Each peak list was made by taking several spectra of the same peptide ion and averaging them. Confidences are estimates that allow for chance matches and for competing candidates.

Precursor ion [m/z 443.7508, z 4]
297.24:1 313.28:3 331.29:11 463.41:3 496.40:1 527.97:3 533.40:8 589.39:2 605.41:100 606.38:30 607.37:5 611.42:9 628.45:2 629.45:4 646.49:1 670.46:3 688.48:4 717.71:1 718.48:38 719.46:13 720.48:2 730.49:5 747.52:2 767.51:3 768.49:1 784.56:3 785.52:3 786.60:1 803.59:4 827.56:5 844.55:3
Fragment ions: 331.29 (y2 +RR), 533.40 (y4 +SD), 646.49 (y5 +L), 747.52 (y6 +T), 844.55 (y7 +P), 527.97 (y9^2 +IP), 670.46 (y12^2 +GDI), 605.41 (b5), 718.48 (b6 +I), 313.28 (y2-H2O), 628.45 (y5-H2O), 629.45 (y5-NH3), 730.49 (y6-NH3), 827.56 (y7-NH3), 611.42 (b11-H2O^2), 606.38 (b5 13C), 719.46 (b6 13C)
Peptide call: RIYGDIIPPTLSDRR (99%)
PTMs: none | Cleavages seen: 8 of 14 | Residues whose order the peaks leave open: R1-Y3, G4-D5, I7-P8, S12-D13

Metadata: Taxon: Zea mays. Peptides were fragmented with HCD. Low-resolution MS/MS; allow 0.5 m/z on fragment masses.